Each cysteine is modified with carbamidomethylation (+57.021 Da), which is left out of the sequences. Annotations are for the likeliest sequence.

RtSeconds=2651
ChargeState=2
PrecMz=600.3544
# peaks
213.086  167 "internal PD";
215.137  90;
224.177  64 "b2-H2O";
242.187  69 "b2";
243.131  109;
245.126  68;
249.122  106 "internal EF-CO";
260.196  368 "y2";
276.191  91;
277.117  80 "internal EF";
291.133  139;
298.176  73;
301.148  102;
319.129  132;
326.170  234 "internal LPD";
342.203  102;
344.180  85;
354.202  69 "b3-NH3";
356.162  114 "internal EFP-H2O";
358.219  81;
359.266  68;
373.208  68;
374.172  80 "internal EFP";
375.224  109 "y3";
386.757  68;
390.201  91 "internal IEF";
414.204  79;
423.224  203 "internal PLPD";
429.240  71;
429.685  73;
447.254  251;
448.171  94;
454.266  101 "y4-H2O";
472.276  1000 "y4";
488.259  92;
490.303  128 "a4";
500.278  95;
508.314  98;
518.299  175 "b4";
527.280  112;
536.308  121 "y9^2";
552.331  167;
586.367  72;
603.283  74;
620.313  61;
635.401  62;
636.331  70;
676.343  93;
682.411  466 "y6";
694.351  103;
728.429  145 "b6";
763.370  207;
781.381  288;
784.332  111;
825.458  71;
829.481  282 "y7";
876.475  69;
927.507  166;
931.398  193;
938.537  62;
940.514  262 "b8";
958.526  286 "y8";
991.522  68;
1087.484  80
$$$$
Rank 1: KIEFPLPDIK [near certain]
PTMs: none
Calculated mass: 1198.6962 Da
Intensity explained: 53%
Bonds covered: 7 of 9
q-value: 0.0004
Order taken from the database: P5-L6, I9-K10

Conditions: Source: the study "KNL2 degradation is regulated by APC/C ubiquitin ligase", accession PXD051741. This one is from Arabidopsis thaliana. Sample details: extract: IgG bead affinity purification, in-gel tryptic digest. Peptides were produced with trypsin as the protease. Mass spectrometer: maXis.